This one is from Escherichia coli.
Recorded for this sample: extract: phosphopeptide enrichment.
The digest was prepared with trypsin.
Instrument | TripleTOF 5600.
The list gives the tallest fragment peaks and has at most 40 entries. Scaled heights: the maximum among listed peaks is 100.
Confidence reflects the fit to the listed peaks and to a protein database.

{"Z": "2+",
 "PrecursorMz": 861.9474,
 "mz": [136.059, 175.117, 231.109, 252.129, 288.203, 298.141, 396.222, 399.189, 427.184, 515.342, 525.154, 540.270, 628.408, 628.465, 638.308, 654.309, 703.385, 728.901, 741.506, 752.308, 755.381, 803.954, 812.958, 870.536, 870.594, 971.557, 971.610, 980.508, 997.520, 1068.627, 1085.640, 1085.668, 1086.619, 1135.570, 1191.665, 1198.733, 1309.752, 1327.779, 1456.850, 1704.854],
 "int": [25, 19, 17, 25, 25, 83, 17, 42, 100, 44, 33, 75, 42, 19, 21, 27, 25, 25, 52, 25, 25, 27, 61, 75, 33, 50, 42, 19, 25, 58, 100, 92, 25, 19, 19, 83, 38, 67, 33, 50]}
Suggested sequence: S(ph)VEELNTELLNLLR
P(correct): 99%
Modifications: phosphorylation on S1 | Theoretical neutral mass: 1721.8601 Da | Mass error: +11.7 ppm | Intensity explained: 54% | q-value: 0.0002 | Taxon: Escherichia coli
Fragment assignments: 175.117 y1, 288.203 y2, 298.141 b3-H3PO4, 427.184 b4-H3PO4, 525.154 b4, 540.270 b5-H3PO4, 628.408 y5, 654.309 b6-H3PO4, 728.901 y12²⁺, 741.506 y6, 812.958 parent-H3PO4²⁺, 870.536 y7, 1085.640 y9, 1198.733 y10, 1309.752 y11-H2O, 1327.779 y11